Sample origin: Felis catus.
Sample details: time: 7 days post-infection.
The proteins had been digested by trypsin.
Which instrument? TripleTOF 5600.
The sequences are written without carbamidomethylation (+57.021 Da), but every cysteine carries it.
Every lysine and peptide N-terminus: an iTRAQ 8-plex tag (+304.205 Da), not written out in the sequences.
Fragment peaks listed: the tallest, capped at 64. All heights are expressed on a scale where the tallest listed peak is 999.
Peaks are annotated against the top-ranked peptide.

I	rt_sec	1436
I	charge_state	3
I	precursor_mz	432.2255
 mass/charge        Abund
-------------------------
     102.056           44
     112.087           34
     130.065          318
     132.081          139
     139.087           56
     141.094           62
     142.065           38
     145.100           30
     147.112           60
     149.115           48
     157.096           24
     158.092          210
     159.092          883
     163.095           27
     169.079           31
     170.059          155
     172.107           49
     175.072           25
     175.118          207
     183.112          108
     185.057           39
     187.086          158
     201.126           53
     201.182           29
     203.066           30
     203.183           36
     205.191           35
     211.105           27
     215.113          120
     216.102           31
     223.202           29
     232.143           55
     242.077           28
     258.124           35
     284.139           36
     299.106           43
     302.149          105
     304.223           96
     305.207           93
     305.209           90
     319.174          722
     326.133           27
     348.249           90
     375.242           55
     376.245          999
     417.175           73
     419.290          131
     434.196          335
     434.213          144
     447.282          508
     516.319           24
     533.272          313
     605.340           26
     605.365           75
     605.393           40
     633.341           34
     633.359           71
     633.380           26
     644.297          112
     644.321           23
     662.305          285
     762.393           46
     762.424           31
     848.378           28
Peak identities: {"immonium E": 102.06, "immonium R-NH3": 112.09, "y1-NH3": 158.09, "immonium W": 159.09, "internal DS-CO": 175.07, "y1": 175.12, "internal DS": 203.07, "y2-NH3": 215.11, "y2": 232.14, "internal AW": 258.12, "y3-NH3": 302.15, "intact tag": 305.21, "y3": 319.17, "a1": 348.25, "b1": 376.25, "y4-NH3": 417.18, "a2": 419.29, "y4": 434.20, "b2": 447.28, "y5": 533.27, "a3": 605.37, "b3": 633.36, "y6-H2O": 644.30, "y6": 662.31, "b4": 762.39, "y7": 848.38}
Candidate: AAWEVDSGR - 0.99
PTMs: only the fixed ones | Formula: C49[13C]7H87N16[15N]O18 | Calculated monoisotopic mass: 1293.6620 Da | Share of listed intensity explained: 71% | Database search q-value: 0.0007 | Protein match: Medium-chain specific acyl-CoA dehydrogenase, mitochondrial (ALDH1A3, A0ABI7Y1A1) | Order not shown by the fragments: none